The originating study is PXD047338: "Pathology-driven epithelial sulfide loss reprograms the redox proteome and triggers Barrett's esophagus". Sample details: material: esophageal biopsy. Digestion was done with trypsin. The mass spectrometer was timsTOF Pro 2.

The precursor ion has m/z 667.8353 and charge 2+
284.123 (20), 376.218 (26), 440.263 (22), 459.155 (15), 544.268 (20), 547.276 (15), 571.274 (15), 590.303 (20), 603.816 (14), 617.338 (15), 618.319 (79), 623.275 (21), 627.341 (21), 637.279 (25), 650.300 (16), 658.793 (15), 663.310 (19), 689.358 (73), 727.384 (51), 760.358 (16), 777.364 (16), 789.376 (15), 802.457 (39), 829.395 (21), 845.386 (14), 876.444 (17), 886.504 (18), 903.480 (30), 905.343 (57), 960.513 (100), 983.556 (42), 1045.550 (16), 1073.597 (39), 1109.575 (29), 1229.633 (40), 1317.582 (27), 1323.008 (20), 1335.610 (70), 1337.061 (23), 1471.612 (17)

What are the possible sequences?
NM[+15.9949]LGTLAGAN[+0.9840]SLR
Estimated confidence: fairly confident, 90%

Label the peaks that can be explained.
618.319 -> y6, 689.358 -> y7, 903.480 -> y9, 960.513 -> y10, 1073.597 -> y11, 544.268 -> y5-NH3

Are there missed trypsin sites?
No.

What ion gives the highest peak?
It is y10 at m/z 960.513: the last 10 residues (GTLAGANSLR), charge 1+.

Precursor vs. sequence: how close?
-7.5 ppm, based on a calculated m/z of 667.8403.